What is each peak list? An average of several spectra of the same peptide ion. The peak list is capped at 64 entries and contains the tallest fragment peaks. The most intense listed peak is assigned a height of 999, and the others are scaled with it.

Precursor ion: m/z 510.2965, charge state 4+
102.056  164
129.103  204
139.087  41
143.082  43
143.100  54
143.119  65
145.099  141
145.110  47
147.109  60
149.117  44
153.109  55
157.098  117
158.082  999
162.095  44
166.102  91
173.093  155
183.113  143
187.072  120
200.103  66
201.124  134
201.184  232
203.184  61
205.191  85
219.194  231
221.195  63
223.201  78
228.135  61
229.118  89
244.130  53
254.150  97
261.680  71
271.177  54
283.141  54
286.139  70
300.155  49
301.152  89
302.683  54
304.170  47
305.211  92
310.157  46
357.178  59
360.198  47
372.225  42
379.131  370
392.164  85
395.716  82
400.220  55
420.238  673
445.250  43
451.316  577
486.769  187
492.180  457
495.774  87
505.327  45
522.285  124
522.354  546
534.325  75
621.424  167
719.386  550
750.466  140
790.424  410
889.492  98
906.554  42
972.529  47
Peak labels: y1 (451.316); y2 (522.354); y2++ (261.680); y3 (621.424); y4 (750.466); y6 (906.554); b1 (420.238); b4 (719.386); b5 (790.424); b6 (889.492); b7-H2O (972.529); a2 (505.327); int. AAG (200.103); int. AGV (228.135); int. TAA (244.130); int. DAV (286.139); int. IAD (300.155); int. TAAG (301.152); int. ADAV (357.178); imm E (102.056); cleaved tag (305.211)
Peptide call: (itraq8)-DIADAVTAAGVEVAK(itraq8) (99%)
Calculated mass: 2037.1567 Da
Share of listed intensity explained: 43%
Bonds covered: 9 of 14
Protein: Large ribosomal subunit protein bL9 (rplI, P0A7R1)
Position in protein: 98-112
Species: Escherichia coli
Order not shown by the fragments: I2-D4, T7-A9, G10-V11

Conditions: The sample derives from Escherichia coli. Frag. method: HCD.